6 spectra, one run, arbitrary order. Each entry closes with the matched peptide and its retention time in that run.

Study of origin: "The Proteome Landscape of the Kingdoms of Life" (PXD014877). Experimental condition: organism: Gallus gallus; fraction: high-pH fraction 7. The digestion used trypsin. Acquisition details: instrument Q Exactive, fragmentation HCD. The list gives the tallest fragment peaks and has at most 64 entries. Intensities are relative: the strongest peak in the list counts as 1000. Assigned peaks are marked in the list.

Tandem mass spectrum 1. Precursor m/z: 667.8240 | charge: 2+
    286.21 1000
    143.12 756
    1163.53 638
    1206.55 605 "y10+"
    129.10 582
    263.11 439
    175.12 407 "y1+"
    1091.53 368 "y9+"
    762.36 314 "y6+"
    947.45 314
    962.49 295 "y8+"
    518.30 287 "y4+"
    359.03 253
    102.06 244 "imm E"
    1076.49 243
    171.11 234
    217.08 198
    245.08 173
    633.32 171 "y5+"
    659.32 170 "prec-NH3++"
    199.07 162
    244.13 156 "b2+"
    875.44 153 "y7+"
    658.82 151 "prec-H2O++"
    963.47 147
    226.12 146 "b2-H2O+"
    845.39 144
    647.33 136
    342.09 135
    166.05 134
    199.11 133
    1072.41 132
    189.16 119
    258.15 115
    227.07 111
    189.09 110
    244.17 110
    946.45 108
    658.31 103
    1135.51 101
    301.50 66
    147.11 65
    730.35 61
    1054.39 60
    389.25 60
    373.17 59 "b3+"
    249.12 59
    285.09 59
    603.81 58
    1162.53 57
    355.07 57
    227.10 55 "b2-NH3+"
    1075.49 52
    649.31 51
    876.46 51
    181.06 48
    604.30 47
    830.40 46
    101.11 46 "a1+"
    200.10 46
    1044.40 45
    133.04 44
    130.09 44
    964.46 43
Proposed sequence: KDESLEDTLER (0.99)
Elution time: 66.2 minutes

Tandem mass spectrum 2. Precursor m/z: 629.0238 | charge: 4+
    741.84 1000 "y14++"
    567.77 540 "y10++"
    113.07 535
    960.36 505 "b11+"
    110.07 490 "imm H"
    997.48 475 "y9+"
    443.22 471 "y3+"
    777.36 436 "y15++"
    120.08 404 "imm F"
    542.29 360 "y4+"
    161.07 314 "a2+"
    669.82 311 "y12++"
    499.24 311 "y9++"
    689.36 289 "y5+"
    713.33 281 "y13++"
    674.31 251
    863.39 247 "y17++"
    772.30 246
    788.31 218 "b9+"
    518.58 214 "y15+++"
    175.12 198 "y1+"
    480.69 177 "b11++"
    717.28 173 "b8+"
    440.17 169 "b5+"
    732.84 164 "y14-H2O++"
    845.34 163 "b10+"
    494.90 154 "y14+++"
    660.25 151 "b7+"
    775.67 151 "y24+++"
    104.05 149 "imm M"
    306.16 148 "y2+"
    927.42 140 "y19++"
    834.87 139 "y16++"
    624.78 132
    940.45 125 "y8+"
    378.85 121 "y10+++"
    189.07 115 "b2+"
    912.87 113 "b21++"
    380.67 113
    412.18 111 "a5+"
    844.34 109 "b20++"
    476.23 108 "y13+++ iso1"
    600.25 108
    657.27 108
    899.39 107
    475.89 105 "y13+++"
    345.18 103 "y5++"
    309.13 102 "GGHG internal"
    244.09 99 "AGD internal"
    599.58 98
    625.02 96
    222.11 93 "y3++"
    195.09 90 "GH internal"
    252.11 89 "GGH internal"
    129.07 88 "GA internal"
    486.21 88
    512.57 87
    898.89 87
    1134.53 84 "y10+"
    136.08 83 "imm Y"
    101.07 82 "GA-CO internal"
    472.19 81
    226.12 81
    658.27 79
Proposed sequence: GMGGHGYGAGDAGSGFHGGGHFVHMR (0.99)
Elution time: 72.4 minutes

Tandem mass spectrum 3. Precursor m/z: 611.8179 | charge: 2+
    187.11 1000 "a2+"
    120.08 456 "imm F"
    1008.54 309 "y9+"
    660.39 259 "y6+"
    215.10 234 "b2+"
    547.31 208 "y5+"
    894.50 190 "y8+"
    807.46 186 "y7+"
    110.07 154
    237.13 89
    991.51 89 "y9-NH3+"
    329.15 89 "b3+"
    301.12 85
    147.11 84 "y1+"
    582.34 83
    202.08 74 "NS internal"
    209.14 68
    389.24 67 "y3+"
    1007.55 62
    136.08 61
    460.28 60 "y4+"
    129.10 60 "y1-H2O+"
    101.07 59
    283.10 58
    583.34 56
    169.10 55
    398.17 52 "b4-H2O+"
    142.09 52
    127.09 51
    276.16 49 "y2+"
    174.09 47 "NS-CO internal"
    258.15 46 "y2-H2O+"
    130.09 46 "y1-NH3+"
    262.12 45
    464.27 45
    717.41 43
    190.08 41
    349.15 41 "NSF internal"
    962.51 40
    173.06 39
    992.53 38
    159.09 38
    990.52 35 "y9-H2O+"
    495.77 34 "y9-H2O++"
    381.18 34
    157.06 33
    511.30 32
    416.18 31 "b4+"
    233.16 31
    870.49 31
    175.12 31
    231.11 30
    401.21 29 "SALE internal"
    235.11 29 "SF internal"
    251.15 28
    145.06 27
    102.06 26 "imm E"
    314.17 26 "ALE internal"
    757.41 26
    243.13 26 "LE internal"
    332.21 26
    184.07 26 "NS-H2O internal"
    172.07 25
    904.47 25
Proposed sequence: DVNSFLSALEK (0.99)
Elution time: 167.0 minutes

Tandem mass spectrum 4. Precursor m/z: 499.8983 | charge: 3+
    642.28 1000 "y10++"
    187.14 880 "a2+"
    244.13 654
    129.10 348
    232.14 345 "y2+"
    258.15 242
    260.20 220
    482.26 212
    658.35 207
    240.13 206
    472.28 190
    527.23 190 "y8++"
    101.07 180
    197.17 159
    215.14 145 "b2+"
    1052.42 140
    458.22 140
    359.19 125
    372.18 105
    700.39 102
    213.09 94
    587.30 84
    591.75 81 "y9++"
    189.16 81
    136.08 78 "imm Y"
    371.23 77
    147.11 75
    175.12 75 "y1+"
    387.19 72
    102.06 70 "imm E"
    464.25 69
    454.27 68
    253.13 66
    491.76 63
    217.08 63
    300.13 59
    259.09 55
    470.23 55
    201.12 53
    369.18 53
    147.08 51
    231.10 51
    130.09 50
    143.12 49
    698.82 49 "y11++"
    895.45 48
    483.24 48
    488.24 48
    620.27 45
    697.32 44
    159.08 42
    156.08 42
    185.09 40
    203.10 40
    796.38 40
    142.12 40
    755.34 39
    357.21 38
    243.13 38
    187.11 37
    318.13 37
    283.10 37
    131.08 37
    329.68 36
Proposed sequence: TITEYREEEDGR (0.99)
Elution time: 40.0 minutes

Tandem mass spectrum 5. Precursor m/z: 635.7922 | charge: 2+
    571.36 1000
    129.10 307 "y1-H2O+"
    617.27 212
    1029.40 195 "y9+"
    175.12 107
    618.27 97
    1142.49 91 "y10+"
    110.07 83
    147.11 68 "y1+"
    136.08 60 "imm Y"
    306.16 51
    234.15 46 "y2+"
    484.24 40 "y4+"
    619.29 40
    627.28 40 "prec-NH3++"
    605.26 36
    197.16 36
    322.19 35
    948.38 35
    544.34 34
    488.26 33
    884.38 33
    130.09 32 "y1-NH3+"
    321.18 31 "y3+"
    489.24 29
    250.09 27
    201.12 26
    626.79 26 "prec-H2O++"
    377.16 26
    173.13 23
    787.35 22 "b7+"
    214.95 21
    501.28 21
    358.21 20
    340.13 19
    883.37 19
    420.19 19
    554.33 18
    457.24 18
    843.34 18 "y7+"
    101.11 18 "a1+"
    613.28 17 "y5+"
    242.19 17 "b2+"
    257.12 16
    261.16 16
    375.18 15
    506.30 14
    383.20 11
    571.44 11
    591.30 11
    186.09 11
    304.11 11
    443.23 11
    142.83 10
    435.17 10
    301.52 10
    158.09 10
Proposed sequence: KIGEDDEYSSK (0.99)
Elution time: 26.5 minutes

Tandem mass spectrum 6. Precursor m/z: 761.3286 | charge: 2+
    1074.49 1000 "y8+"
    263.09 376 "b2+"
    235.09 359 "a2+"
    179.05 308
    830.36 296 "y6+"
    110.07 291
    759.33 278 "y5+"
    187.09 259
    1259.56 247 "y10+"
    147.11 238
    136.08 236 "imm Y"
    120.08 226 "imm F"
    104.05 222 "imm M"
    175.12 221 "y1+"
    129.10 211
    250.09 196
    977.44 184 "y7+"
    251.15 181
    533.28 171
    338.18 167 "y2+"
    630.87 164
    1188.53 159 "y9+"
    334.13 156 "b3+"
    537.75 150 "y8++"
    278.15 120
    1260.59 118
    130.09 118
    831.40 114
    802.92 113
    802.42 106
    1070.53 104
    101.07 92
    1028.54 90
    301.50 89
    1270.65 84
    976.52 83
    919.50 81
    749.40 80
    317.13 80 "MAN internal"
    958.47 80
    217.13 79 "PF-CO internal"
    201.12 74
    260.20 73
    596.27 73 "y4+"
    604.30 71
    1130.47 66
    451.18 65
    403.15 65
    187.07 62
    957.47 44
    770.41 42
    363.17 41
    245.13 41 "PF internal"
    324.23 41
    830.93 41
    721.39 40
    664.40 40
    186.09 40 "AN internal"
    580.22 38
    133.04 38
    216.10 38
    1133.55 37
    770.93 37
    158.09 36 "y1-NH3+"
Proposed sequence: MMANPFAYEEYR (0.99)
Elution time: 126.6 minutes